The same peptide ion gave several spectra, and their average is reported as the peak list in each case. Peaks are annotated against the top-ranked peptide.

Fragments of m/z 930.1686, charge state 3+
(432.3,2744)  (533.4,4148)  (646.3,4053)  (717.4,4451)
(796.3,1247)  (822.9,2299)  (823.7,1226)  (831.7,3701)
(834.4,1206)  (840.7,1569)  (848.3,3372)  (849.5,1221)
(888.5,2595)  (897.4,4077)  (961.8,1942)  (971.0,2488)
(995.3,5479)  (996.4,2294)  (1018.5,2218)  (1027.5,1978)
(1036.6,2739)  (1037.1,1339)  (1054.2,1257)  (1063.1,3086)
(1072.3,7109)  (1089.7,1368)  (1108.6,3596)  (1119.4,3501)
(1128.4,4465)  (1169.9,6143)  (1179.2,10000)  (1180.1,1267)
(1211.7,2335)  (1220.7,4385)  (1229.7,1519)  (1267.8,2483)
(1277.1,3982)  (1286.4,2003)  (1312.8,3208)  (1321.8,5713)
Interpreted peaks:
432.3 → y4
533.4 → y5
646.3 → y6
717.4 → y7
848.3 → y8
995.3 → y9
1108.6 → y10
834.4 → b9
1018.5 → b11
1089.7 → b12
840.7 → b19²⁺
897.4 → b20²⁺
971.0 → b21²⁺
1036.6 → b22²⁺
1072.3 → b23²⁺
1128.4 → b24²⁺
1179.2 → b25²⁺
1229.7 → b26²⁺
1286.4 → b27²⁺
1321.8 → b28²⁺
796.3 → b18-H2O²⁺
888.5 → b20-H2O²⁺
1027.5 → b22-H2O²⁺
1063.1 → b23-H2O²⁺
1220.7 → b26-H2O²⁺
1277.1 → b27-H2O²⁺
1312.8 → b28-H2O²⁺
996.4 → y9 isotope
Candidate: IAALEHGAAAIATSSGTSALFMALTTLAK
Est. probability: 0.99
Modified residues: none; Molecular formula: C123H206N32O39S; Calculated monoisotopic mass: 2787.4841 Da; Intensity explained: 77%; Cleavages seen: 13 of 28; Source protein: Homocysteine synthase (met17, O13326); Position in protein: 72-100

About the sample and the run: The sample was prepared from Schizosaccharomyces pombe. Acquired with CID fragmentation. Fragments were measured at unit resolution, so match them within 0.5 m/z.